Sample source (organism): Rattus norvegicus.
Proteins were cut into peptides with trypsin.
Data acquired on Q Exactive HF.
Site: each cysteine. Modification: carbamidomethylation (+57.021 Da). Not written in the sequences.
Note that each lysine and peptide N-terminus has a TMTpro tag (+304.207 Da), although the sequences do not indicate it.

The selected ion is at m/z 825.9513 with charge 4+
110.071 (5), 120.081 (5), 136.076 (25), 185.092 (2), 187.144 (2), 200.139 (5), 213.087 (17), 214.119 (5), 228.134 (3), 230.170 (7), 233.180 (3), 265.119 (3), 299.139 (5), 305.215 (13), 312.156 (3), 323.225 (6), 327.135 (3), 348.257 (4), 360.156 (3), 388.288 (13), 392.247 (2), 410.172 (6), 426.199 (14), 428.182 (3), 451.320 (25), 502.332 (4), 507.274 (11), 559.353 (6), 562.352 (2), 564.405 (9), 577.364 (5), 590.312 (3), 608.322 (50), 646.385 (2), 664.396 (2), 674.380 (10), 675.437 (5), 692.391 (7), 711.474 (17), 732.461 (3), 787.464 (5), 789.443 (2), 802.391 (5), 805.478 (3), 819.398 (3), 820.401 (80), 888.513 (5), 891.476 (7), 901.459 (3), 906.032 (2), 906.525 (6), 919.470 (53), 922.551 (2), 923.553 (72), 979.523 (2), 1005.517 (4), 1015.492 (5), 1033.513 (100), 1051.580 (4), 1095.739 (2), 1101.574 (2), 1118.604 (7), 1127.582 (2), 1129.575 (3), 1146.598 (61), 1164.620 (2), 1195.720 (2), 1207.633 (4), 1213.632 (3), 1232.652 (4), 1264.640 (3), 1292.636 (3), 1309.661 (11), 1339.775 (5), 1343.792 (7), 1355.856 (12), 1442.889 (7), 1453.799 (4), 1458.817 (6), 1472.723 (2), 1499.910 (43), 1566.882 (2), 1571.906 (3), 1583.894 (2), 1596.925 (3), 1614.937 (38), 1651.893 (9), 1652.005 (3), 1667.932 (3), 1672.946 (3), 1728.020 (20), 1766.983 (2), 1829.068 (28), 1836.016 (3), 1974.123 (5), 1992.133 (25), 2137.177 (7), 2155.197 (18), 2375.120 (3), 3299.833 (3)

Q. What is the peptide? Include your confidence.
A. SDTPDVNIYYTLDGSKPDFLK
Reliability: 0.99

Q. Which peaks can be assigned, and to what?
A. {"120.08": "imm(F)", "136.08": "imm(Y)", "185.09": "int(PD-CO)", "200.14": "int(NI-CO)", "213.09": "int(PD)", "214.12": "int(VN)", "228.13": "int(NI)", "265.12": "int(YT)", "299.14": "int(YY-CO)", "305.22": "tag ion", "312.16": "int(PDV)", "327.14": "int(YY)", "360.16": "int(PDF)", "392.25": "b1", "410.17": "int(YYT-H2O)", "426.20": "int(PDVN)", "428.18": "int(YYT)", "451.32": "y1", "507.27": "b2", "559.35": "int(GSK-H2O)", "564.41": "y2", "577.36": "int(GSK)", "590.31": "b3-H2O", "608.32": "b3", "692.39": "int(DGSK)", "711.47": "y3", "802.39": "b5-H2O", "820.40": "b5", "891.48": "a6", "901.46": "b6-H2O", "906.03": "y11-H2O(2+)", "906.53": "y5-NH3", "919.47": "b6", "923.55": "y5", "1005.52": "a7", "1033.51": "b7", "1118.60": "a8", "1129.58": "b8-NH3", "1146.60": "b8", "1292.64": "b9-NH3", "1309.66": "b9", "1355.86": "y6", "1442.89": "y7", "1472.72": "b10", "1499.91": "y8", "1596.93": "y9-H2O", "1614.94": "y9", "1728.02": "y10", "1829.07": "y11", "1974.12": "y12-H2O", "1992.13": "y12", "2137.18": "y13-H2O", "2155.20": "y13"}